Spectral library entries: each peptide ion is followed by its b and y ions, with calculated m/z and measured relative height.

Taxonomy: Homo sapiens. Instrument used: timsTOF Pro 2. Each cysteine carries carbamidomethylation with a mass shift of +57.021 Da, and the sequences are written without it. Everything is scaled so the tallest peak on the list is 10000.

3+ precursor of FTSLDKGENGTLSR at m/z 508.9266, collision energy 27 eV
-----
249.123 2343 b(2)
375.235 4956 y(3)
476.283 6309 y(4)
481.257 9458 y(9)++
533.304 1081 y(5)
538.770 3064 y(10)++
595.312 2162 y(11)++
638.828 7930 y(12)++
647.347 5767 y(6)
689.352 3242 y(13)++
776.390 2433 y(7)
833.411 10000 y(8)
961.506 5674 y(9)
1076.533 2974 y(10)
1189.617 991 y(11)
-----

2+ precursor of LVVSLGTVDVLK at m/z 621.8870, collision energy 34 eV
-----
399.260 4219 b(4)
674.408 4844 y(6)
731.430 10000 y(7)
844.514 1562 y(8)
931.546 8438 y(9)
1030.614 5469 y(10)
-----

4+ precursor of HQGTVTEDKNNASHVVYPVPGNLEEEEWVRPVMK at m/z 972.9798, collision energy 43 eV
-----
458.265 6250 y(7)++
630.376 8281 y(5)
716.350 7031 y(11)++
729.444 10000 y(6)
859.416 3594 b(16)++
906.951 9688 y(15)++
915.523 8125 y(7)
940.948 9531 b(17)++
1039.009 1875 b(19)++
1044.566 1875 y(8)
1136.078 9062 y(19)++
1229.609 7031 b(23)++
1431.694 3281 y(11)
-----

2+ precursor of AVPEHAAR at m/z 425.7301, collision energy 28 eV
-----
317.193 5078 y(3)
397.208 3750 b(4)
454.252 6875 y(4)
583.295 3047 y(5)
680.347 10000 y(6)
-----

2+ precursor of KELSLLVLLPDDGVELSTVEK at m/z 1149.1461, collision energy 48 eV
-----
371.229 1333 b(3)
476.271 5601 y(4)
563.304 3066 y(5)
571.345 3467 b(5)
684.429 6265 b(6)
783.497 3333 b(7)
896.582 9067 b(8)
961.520 5601 y(9)
1009.666 8135 b(9)
1076.547 3999 y(10)
1106.718 1333 b(10)
1191.574 5864 y(11)
1288.627 9731 y(12)
1401.711 6401 y(13)
1492.862 6802 b(14)
1514.795 10000 y(14)
1613.863 1733 y(15)
1621.905 3066 b(15)
-----

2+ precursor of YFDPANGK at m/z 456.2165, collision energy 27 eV
-----
318.177 5571 y(3)
389.214 4143 y(4)
426.166 5073 b(3)
486.267 10000 y(5)
601.294 5571 y(6)
748.362 2930 y(7)
765.320 1571 b(7)
-----

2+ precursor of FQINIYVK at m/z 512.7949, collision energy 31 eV
-----
276.134 4644 b(2)
409.245 8213 y(3)
522.329 6606 y(4)
616.345 7856 b(5)
636.372 10000 y(5)
749.456 7681 y(6)
877.514 7144 y(7)
-----

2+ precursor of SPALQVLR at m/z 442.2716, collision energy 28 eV
-----
256.129 1278 b(3)
288.203 3057 y(2)
369.213 3279 b(4)
387.271 2222 y(3)
515.330 3110 y(4)
628.414 4167 y(5)
699.451 10000 y(6)
796.504 3389 y(7)
-----

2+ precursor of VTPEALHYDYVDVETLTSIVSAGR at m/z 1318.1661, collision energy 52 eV
-----
489.278 2041 y(5)
689.394 2654 y(7)
748.399 10000 b(7)
911.462 7959 b(8)
1026.489 2041 b(9)
1133.616 2245 y(11)
1288.621 7959 b(11)
-----

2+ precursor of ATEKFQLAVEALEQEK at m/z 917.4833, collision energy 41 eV
-----
276.155 4954 y(2)
302.135 3486 b(3)
404.214 2385 y(3)
430.230 5503 b(4)
533.257 1835 y(4)
577.298 4587 b(5)
646.341 5044 y(5)
705.357 1009 b(6)
717.378 3210 y(6)
818.441 10000 b(7)
846.420 4221 y(7)
889.478 917 b(8)
945.489 3120 y(8)
988.546 5229 b(9)
1016.526 3303 y(9)
1117.589 2661 b(10)
1129.610 4221 y(10)
1257.668 2751 y(11)
1301.710 4678 b(12)
1404.737 5137 y(12)
1430.753 3394 b(13)
1661.875 2477 y(14)
1687.854 1101 b(15)
-----